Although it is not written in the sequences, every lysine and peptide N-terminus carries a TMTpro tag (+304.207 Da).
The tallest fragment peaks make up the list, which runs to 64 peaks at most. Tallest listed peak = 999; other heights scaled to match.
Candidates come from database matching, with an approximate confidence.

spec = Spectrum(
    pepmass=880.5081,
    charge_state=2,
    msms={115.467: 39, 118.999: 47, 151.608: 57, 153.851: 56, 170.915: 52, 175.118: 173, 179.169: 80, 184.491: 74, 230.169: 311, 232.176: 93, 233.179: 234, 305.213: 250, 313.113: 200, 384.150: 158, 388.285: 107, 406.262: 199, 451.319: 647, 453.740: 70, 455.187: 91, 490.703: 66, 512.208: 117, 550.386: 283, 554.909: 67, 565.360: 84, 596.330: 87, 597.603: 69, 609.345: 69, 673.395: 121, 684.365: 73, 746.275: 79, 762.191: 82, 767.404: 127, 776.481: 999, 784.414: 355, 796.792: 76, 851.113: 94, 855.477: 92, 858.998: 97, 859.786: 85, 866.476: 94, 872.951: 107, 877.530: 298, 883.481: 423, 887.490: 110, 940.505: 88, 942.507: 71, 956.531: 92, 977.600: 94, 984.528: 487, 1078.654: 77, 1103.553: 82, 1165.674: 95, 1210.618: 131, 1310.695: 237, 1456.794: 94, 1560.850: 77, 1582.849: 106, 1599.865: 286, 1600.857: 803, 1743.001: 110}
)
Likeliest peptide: TW[Trp->Kynurenin]STVTPEVK
Confidence: very likely, 90%
Molecular formula: C67[13C]14H132N14[15N]4O24 | Monoisotopic mass: 1759.0013 Da | Mass error: +0.2 ppm | Intensity explained: 42% | Backbone bonds with an ion: 7 of 9 | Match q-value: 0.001 | From protein: Titin (Ttn, A2ASS6) | Residues: 20533-20542 | Measured neutral mass: 1759.002 Da | Order not shown by the fragments: S3-T4, P7-E8
Fragment assignments: [(451.319, "y1"), (550.386, "y2"), (776.481, "y4"), (877.530, "y5"), (406.262, "b1"), (596.330, "b2"), (784.414, "b4"), (883.481, "b5"), (984.528, "b6"), (1210.618, "b8"), (956.531, "a6"), (305.213, "intact tag")]

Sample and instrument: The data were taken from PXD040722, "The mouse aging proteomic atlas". The sample was taken from Mus musculus. Experimental condition: strain: C57BL/6J; genotype: wild type; mixed in run: ages 6, 15, 24 and 30 months. Protease used: trypsin. What were the spectra measured on? Orbitrap Fusion Lumos.